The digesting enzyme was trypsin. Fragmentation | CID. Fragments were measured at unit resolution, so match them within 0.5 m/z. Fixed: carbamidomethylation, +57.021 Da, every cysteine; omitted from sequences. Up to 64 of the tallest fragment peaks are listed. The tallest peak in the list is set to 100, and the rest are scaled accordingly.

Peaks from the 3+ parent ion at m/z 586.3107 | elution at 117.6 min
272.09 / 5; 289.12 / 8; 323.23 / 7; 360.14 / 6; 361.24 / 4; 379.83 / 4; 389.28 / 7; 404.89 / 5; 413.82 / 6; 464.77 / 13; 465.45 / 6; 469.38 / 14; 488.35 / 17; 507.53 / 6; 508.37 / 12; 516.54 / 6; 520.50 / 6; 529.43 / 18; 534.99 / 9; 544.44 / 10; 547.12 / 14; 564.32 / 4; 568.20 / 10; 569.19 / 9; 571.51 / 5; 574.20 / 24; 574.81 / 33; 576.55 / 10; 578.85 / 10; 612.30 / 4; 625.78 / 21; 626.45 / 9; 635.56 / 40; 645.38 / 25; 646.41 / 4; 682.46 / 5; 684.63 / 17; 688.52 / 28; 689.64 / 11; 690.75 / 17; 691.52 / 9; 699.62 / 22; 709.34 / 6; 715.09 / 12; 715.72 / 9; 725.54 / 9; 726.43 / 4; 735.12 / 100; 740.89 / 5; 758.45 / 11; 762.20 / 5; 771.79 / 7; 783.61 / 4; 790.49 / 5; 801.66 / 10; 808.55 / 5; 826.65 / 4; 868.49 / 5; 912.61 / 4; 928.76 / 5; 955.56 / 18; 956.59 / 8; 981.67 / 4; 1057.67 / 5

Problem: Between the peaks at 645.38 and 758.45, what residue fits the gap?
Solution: The spacing of 113.07 matches leucine or isoleucine (L/I), whose residue mass is 113.08.

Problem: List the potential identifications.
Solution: CQAQLVEGLIHFVSR, probability 99%

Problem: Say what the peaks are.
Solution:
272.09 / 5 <b2-NH3>; 289.12 / 8 <b2>; 323.23 / 7 <y5++>; 360.14 / 6 <b3>; 361.24 / 4 <?>; 379.83 / 4 <y6++>; 389.28 / 7 <?>; 404.89 / 5 <?>; 413.82 / 6 <?>; 464.77 / 13 <y8++>; 465.45 / 6 <?>; 469.38 / 14 <?>; 488.35 / 17 <b4>; 507.53 / 6 <?>; 508.37 / 12 <y4>; 516.54 / 6 <?>; 520.50 / 6 <?>; 529.43 / 18 <y9++>; 534.99 / 9 <?>; 544.44 / 10 <?>; 547.12 / 14 <?>; 564.32 / 4 <?>; 568.20 / 10 <?>; 569.19 / 9 <?>; 571.51 / 5 <?>; 574.20 / 24 <?>; 574.81 / 33 <?>; 576.55 / 10 <?>; 578.85 / 10 <y10++>; 612.30 / 4 <?>; 625.78 / 21 <b11++>; 626.45 / 9 <y11-H2O++>; 635.56 / 40 <y11++>; 645.38 / 25 <y5>; 646.41 / 4 <y5 iso1>; 682.46 / 5 <b6-H2O>; 684.63 / 17 <?>; 688.52 / 28 <?>; 689.64 / 11 <?>; 690.75 / 17 <?>; 691.52 / 9 <?>; 699.62 / 22 <y12++>; 709.34 / 6 <?>; 715.09 / 12 <?>; 715.72 / 9 <?>; 725.54 / 9 <?>; 726.43 / 4 <?>; 735.12 / 100 <y13++>; 740.89 / 5 <?>; 758.45 / 11 <y6>; 762.20 / 5 <?>; 771.79 / 7 <?>; 783.61 / 4 <?>; 790.49 / 5 <?>; 801.66 / 10 <?>; 808.55 / 5 <?>; 826.65 / 4 <?>; 868.49 / 5 <b8-H2O>; 912.61 / 4 <?>; 928.76 / 5 <y8>; 955.56 / 18 <?>; 956.59 / 8 <?>; 981.67 / 4 <?>; 1057.67 / 5 <y9>